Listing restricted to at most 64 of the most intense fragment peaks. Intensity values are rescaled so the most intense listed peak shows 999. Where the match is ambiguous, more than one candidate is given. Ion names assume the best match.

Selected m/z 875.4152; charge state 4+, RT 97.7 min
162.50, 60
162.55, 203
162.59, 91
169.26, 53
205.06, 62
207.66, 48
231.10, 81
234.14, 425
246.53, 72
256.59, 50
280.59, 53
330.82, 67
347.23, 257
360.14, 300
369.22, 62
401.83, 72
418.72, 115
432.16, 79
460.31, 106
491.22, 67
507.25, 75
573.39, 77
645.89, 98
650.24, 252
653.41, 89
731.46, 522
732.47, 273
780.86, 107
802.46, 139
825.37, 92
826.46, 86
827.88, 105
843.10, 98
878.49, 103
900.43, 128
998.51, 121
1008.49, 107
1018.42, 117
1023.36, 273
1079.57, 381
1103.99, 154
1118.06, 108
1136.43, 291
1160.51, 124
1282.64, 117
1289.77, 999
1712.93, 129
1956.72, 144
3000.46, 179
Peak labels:
  234.14 y2
  347.23 y3
  432.16 b7++
  460.31 y4
  573.39 y5
  731.46 y7
  878.49 y8
  1023.36 b8
  1079.57 y11
  1118.06 y23++
  1136.43 b9
Sequences that fit: {"KESENC(+57.02)DC(+57.02)LQGFQLTHSLGGGTGSGM(+15.99)GTLLISK": "highly likely"}
Chemical formula: C144H236N42O53S3
Monoisotopic mass: 3497.6225 Da
Explained intensity: 34%
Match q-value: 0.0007

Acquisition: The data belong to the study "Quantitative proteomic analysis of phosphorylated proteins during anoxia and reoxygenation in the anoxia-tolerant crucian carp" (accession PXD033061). The sample was sourced from Carassius carassius. Digestion protease: trypsin. Instrument for these spectra: Q Exactive.